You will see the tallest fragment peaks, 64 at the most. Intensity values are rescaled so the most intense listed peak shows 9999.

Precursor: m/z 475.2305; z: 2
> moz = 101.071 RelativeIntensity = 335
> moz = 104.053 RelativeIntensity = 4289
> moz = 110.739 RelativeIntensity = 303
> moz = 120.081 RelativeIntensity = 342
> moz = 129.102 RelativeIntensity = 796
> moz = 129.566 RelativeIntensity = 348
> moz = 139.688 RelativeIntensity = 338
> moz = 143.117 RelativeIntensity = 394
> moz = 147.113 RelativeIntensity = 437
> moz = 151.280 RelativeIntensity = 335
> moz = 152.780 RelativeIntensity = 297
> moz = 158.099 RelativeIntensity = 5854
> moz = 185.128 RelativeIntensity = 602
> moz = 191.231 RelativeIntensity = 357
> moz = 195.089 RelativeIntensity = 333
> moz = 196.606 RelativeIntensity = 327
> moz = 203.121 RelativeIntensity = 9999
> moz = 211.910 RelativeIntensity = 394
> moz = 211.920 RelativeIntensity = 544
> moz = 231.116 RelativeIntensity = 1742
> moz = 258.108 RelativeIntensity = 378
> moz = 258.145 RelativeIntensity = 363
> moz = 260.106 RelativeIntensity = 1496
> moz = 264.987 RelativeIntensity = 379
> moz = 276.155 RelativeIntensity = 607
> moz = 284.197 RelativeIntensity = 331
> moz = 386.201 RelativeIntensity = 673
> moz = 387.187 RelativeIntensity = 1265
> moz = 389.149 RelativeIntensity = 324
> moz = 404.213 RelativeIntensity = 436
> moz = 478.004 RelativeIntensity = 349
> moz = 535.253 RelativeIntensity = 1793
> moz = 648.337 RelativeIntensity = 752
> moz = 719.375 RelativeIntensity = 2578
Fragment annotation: no assignments
Leading candidate: unidentified
Neutral mass: 948.446 Da

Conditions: Species sampled: Mus musculus. The study asks how far estrogen deprivation drives skin ageing by comparing mechanics and composition of skin from young, chronologically aged and ovariectomised mice. Skin proteins were extracted with urea and analysed by label-free LC-MS/MS proteomics. Conditions of this sample: material: ventral skin; extract: urea extraction. Spectra were acquired on Q Exactive.